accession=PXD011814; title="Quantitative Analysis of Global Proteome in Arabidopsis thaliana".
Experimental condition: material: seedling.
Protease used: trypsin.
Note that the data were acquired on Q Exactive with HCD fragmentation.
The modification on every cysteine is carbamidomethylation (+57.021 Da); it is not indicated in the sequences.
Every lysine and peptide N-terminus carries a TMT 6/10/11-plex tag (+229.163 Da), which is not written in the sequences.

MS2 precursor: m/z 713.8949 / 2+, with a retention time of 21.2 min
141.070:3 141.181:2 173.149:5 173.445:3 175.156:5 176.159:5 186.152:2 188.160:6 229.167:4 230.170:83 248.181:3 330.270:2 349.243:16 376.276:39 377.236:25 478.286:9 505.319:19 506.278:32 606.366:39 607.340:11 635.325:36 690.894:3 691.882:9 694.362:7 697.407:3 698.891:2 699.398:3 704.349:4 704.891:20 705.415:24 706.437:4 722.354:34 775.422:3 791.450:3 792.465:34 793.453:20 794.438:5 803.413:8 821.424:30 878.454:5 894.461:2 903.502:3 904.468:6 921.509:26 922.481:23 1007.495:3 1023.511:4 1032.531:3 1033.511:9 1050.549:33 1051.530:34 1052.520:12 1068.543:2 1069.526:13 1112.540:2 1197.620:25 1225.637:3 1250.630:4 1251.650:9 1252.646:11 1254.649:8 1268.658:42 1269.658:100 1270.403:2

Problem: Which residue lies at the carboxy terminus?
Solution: Residue: lysine (K).

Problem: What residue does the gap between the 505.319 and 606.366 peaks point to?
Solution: Gap: 101.047 | Match: threonine (T) | Residue mass: 101.048

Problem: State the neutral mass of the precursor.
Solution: 1425.775 Da, where the mass equals 2 times (m/z − 1.00728).

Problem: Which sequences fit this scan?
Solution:
#1 FEESVTEK [confident, 99%]

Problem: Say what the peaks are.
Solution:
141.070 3 ?
141.181 2 ?
173.149 5 ?
173.445 3 ?
175.156 5 ?
176.159 5 ?
186.152 2 ?
188.160 6 ?
229.167 4 ?
230.170 83 intact tag
248.181 3 ?
330.270 2 ?
349.243 16 a1
376.276 39 y1
377.236 25 b1
478.286 9 a2
505.319 19 y2
506.278 32 b2
606.366 39 y3
607.340 11 ?
635.325 36 b3
690.894 3 ?
691.882 9 ?
694.362 7 a4
697.407 3 ?
698.891 2 ?
699.398 3 ?
704.349 4 b4-H2O
704.891 20 prec-H2O 2+
705.415 24 ?
706.437 4 ?
722.354 34 b4
775.422 3 ?
791.450 3 ?
792.465 34 y5
793.453 20 ?
794.438 5 ?
803.413 8 b5-H2O
821.424 30 b5
878.454 5 ?
894.461 2 ?
903.502 3 y6-H2O
904.468 6 b6-H2O
921.509 26 y6
922.481 23 b6
1007.495 3 ?
1023.511 4 ?
1032.531 3 y7-H2O
1033.511 9 b7-H2O
1050.549 33 y7
1051.530 34 ?
1052.520 12 ?
1068.543 2 ?
1069.526 13 ?
1112.540 2 ?
1197.620 25 ?
1225.637 3 ?
1250.630 4 ?
1251.650 9 ?
1252.646 11 ?
1254.649 8 ?
1268.658 42 ?
1269.658 100 ?
1270.403 2 ?

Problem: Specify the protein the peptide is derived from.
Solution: Argininosuccinate lyase, chloroplastic (At5g10920, Q9LEU8), residues 65 to 72; the same sequence is also encoded elsewhere (other genes: 2).